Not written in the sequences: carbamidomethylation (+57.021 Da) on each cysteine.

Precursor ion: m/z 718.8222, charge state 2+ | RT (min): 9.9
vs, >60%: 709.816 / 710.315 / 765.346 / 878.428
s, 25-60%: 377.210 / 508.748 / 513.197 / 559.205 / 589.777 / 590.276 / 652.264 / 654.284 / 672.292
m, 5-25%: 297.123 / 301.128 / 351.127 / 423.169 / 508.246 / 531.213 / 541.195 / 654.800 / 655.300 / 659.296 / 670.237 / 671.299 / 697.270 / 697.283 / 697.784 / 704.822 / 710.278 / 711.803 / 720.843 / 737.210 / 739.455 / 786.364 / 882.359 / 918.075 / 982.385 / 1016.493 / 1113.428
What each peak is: 301.128 is internal YH | 377.210 is y3+ | 508.246 is y8++ | 531.213 is a4+ | 541.195 is b4-H2O+ | 559.205 is b4+ | 589.777 is y9++ | 590.276 is y9++ iso1 | 652.264 is y5+ | 654.284 is b5-H2O+ | 672.292 is b5+ | 709.816 is p-H2O++ | 710.315 is p-H2O++ iso1 | 765.346 is y6+ | 878.428 is y7+
Candidate: EEYHILCDTTR
P(correct): 0.99
Modified residues: only the fixed ones | Elemental formula: C60H93N17O22S | Calculated mass: 1435.6402 Da | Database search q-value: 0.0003

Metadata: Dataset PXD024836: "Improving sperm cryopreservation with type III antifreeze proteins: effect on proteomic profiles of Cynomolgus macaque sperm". Conditions of this sample: organism: Macaca fascicularis; material: sperm. The peptides come from proteins digested with trypsin. Instrument | timsTOF Pro.